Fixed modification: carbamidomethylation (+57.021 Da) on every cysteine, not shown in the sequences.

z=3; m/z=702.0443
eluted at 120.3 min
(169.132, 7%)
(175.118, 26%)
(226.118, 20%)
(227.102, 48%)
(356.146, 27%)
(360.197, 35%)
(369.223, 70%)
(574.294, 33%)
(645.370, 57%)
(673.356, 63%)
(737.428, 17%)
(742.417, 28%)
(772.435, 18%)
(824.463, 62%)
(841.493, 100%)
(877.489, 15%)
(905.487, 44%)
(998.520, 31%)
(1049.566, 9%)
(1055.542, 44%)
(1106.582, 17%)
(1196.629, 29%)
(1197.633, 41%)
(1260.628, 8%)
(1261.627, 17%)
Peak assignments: 175.118 y(1), 226.118 internal-PQ, 227.102 internal-PE, 360.197 y(3), 369.223 b(6)(2+), 574.294 y(5), 673.356 y(6), 737.428 b(6), 772.435 y(7), 824.463 b(7), 998.520 y(9), 1049.566 b(9), 1055.542 y(10), 1106.582 b(10)
Suggested sequence: QRPLLESPQGPEVVVDGQR, probability 0.99
Modified residues: none
Chemical formula: C90H150N28O30
Theoretical neutral mass: 2103.1073 Da
Backbone bonds with an ion: 9 of 18
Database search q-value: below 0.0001
Source protein: 8-amino-7-oxononanoate synthase (bioF, Q88QX1)
Species: Pseudomonas putida
Neutral mass: 2103.111 Da
Order not fixed by the main ion series: Q1-E6, P8-Q9, P11-E12, V15-D16, G17-Q18

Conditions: The origin of the sample is Pseudomonas putida KT2440. The sample: strain: PaW85 (KT2440 isogenic); material: whole cells; genotype: rluA deletion; medium: M9 glucose + casamino acids; time: mid-log phase. Enzyme: trypsin. The experiment used LTQ Orbitrap XL as its mass spectrometer.